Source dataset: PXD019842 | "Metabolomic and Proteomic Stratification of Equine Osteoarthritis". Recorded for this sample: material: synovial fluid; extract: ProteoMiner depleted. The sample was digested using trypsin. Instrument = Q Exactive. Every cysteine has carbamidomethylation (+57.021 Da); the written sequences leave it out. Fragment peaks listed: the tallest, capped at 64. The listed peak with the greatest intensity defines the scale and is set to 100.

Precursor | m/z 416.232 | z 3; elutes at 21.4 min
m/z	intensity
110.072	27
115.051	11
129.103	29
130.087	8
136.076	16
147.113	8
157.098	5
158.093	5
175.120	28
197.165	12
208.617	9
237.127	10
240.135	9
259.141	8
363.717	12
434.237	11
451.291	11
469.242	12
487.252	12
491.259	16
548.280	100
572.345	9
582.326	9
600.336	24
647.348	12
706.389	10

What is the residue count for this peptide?
12 residues long.

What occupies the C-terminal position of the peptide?
That is arginine (R).

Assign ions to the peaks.
ion	m/z
y1	175.120
y4	434.237
y5	491.259
y6	548.280
y7	647.348
b4	487.252
b5	600.336
y1-NH3	158.093
y2-NH3	259.141
y4-H2O 2+	208.617
y5-H2O 2+	237.127
b2-NH3	240.135
b4-H2O	469.242
b5-H2O	582.326
a5	572.345
GG internal	115.051
VG-CO internal	129.103
VG internal	157.098

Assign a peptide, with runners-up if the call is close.
* KQETIVGGGTTR: 99%

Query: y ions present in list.
y1, y4, y5, y6 and y7.